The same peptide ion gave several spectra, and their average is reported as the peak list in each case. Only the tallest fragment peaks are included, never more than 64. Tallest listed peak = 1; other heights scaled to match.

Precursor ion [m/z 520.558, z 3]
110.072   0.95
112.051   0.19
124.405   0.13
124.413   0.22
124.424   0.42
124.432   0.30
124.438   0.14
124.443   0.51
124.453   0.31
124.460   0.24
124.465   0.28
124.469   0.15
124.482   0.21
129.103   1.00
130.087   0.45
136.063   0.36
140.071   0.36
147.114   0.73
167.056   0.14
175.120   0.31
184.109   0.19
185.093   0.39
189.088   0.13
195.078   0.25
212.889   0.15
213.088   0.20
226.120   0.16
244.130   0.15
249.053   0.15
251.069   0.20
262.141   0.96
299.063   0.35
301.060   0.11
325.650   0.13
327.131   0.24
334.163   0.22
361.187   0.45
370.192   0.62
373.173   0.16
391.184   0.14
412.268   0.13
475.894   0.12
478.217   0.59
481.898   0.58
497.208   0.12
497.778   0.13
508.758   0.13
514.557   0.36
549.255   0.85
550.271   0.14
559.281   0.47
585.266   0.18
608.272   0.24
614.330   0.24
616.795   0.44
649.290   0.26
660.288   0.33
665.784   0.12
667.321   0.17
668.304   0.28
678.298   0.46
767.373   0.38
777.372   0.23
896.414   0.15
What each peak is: 147.114 (y1 +K); 262.141 (y2 +D); 391.184 (y3 +E); 478.217 (y4 +S); 549.255 (y5 +A); 678.298 (y6 +E); 777.372 (y7 +V); 608.272 (y10 2+ +TRT(+79.97)); 665.784 (y11 2+ +D); 129.103 (y1-H2O); 130.087 (y1-NH3); 244.130 (y2-H2O); 373.173 (y3-H2O); 660.288 (y6-H2O); 508.758 (y9-H3PO4 2+); 559.281 (y10-H3PO4 2+); 616.795 (y11-H3PO4 2+); 667.321 (y12-H3PO4 2+); 213.088 (b2-NH3); 327.131 (b3-H2O); 497.208 (b8-H2O 2+); 514.557 (precursor-H2O 3+)
Candidate peptides:
* QTDTRT(+79.97)VEASEDK (moderate)
* QTDT(+79.97)RTVEASEDK (very weak)
The fragments leave the site open.
Protein's organism: Escherichia coli

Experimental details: Taxon: Escherichia coli. Fragmentation mode: HCD.